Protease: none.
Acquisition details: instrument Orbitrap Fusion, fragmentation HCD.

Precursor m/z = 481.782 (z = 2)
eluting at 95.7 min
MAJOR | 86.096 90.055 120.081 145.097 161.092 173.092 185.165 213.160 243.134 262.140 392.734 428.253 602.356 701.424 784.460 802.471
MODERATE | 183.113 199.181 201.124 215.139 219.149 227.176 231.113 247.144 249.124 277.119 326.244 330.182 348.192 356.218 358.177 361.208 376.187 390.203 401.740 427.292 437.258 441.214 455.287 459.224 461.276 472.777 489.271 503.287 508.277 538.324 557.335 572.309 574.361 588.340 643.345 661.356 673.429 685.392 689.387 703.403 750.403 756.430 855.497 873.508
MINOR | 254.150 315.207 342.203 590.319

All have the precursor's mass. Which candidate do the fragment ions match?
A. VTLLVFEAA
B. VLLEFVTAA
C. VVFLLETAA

Result: B, VLLEFVTAA.

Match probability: 99%
Interpreted peaks:
| m/z | ion |
|---|---|
| 86.096 | L/I immonium |
| 90.055 | y1 |
| 120.081 | F immonium |
| 145.097 | TA-CO internal |
| 161.092 | y2 |
| 173.092 | TA internal |
| 183.113 | VT-H2O internal |
| 185.165 | a2 |
| 199.181 | LL-CO internal |
| 201.124 | VT internal |
| 213.160 | b2 |
| 215.139 | LE-CO internal |
| 219.149 | FV-CO internal |
| 227.176 | LL internal |
| 243.134 | LE internal |
| 247.144 | FV internal |
| 249.124 | EF-CO internal |
| 262.140 | y3 |
| 277.119 | EF internal |
| 326.244 | b3 |
| 330.182 | FVT-H2O internal |
| 348.192 | FVT internal |
| 356.218 | LLE internal |
| 358.177 | EFV-H2O internal |
| 361.208 | y4 |
| 376.187 | EFV internal |
| 390.203 | LEF internal |
| 427.292 | a4 |
| 455.287 | b4 |
| 472.777 | parent-H2O²⁺ |
| 489.271 | LEFV internal |
| 503.287 | LLEF internal |
| 508.277 | y5 |
| 574.361 | a5 |
| 602.356 | b5 |
| 673.429 | a6 |
| 701.424 | b6 |
| 750.403 | y7 |
| 784.460 | b7-H2O |
| 802.471 | b7 |
| 855.497 | b8-H2O |
| 873.508 | b8 |